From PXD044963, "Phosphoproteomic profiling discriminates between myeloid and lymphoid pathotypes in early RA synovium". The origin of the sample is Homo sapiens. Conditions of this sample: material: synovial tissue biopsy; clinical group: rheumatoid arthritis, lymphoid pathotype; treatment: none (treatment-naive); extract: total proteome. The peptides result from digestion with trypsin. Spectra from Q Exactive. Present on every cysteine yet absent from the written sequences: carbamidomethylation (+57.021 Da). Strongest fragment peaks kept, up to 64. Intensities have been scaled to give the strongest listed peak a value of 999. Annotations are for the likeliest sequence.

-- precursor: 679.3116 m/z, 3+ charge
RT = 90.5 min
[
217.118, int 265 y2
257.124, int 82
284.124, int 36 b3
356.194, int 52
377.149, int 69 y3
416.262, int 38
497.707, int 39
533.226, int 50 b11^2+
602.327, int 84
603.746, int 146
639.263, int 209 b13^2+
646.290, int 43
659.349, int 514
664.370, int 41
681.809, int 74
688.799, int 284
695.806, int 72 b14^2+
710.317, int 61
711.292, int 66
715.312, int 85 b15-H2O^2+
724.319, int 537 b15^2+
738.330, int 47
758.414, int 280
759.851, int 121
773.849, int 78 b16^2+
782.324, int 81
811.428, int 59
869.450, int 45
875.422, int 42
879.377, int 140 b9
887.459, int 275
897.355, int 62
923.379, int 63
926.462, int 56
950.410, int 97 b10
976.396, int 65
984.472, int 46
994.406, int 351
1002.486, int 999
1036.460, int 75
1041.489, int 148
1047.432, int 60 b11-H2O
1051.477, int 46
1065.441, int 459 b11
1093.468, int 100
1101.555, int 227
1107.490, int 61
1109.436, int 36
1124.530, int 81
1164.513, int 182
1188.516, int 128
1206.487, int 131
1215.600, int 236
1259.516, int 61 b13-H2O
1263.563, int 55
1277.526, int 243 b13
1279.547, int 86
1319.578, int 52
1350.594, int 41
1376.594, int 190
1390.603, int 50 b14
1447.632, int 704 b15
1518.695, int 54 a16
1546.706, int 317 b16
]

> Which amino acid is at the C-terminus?
Threonine (T)

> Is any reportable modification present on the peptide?
None to report.

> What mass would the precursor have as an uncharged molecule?
2034.913 Da, i.e. (m/z − 1.00728) × 3.

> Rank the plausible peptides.
- APDAGGCLHADPDLGVLCPT - 0.99

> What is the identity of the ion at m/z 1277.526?
m/z 1277.526 is labelled b13, which refers to the first 13 residues (APDAGGCLHADPD), charge 1+.

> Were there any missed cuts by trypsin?
The peptide contains none.

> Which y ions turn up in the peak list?
y2 and y3.